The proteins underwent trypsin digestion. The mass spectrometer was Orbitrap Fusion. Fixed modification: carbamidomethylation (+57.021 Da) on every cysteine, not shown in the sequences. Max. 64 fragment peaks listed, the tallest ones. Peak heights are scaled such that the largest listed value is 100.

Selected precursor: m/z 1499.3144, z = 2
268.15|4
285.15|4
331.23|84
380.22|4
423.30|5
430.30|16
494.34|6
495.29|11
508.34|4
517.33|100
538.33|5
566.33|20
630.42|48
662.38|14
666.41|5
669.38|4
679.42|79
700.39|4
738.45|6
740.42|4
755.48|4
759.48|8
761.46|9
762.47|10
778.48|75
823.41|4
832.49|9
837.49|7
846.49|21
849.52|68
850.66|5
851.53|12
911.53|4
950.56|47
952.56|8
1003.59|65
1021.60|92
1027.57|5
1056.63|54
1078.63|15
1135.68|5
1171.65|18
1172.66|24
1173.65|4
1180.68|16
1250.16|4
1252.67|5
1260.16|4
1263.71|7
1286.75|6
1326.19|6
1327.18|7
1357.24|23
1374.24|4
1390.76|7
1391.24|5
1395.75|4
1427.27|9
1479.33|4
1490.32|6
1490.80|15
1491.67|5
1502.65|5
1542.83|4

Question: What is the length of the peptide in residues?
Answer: It has 30 residues.

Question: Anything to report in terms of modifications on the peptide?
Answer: Nope.

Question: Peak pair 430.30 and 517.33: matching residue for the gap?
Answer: The difference is 87.03, which corresponds to serine (S), residue mass 87.03.

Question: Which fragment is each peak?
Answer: 331.23 y3, 430.30 y4, 517.33 y5, 630.42 y6, 846.49 y8, 1056.63 y10, 1171.65 y11, 1357.24 y27²⁺, 285.15 b3, 495.29 b5, 566.33 b6, 679.42 b7, 778.48 b8, 849.52 b9, 950.56 b10, 1021.60 b11, 1078.63 b12, 1395.75 b15, 1542.83 b16, 662.38 b7-NH3, 761.46 b8-NH3, 832.49 b9-NH3, 1003.59 b11-H2O, 1263.71 b14-NH3, 538.33 a6, 1490.32 prec-H2O²⁺, 1490.80 prec-NH3²⁺, 1172.66 y11 iso1

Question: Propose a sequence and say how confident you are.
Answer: {"GNIPIAIVATAGTTDFGNIDPLSEISVLAK": "confident"}